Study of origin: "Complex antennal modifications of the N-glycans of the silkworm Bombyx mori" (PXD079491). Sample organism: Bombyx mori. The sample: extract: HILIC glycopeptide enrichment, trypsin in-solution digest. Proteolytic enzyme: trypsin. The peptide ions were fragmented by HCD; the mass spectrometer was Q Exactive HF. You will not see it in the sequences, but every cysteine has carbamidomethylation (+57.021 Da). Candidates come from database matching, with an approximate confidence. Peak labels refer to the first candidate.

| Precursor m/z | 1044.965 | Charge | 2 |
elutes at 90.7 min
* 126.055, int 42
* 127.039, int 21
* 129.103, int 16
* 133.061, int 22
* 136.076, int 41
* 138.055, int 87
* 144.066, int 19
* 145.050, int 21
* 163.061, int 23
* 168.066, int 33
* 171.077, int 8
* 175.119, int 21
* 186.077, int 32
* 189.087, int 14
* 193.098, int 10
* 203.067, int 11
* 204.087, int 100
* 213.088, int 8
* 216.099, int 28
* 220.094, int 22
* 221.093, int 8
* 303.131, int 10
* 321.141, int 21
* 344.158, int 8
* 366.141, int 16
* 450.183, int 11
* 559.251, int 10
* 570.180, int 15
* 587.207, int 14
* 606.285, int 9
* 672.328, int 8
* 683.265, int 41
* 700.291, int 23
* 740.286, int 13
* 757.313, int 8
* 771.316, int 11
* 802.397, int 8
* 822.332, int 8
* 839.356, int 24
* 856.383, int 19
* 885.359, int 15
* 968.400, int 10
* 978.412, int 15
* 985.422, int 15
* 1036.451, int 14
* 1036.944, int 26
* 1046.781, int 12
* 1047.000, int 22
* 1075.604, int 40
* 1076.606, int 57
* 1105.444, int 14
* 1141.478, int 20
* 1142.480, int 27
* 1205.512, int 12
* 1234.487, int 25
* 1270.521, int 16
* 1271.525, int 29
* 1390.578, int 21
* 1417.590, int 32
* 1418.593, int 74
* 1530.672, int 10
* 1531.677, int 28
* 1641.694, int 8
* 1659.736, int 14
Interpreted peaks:
m/z 136.076: Y immonium
m/z 1417.590: y11
m/z 216.099: b2
m/z 1142.480: y9 isotope
m/z 1036.944: parent-NH3(2+) isotope
m/z 700.291: y11-H2O(2+)
m/z 175.119: y1
m/z 1141.478: y9
m/z 1270.521: y10
m/z 978.412: y8
m/z 1036.451: parent-NH3(2+)
m/z 559.251: b5
m/z 303.131: b3
m/z 1530.672: y12
m/z 606.285: y5
m/z 344.158: internal SQQ
m/z 672.328: b6
m/z 1641.694: y13-NH3
ID: TNSQQIFEYNEESQSER
Estimated confidence: firm, 99%
Modified residues: none | Formula: C86H129N25O36 | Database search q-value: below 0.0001 | Source protein: HIG1 domain-containing protein (101741702, A0A8R1WF41) | Location: 2-18 | Protein's organism: Bombyx mori | Precursor neutral mass: 2087.915 Da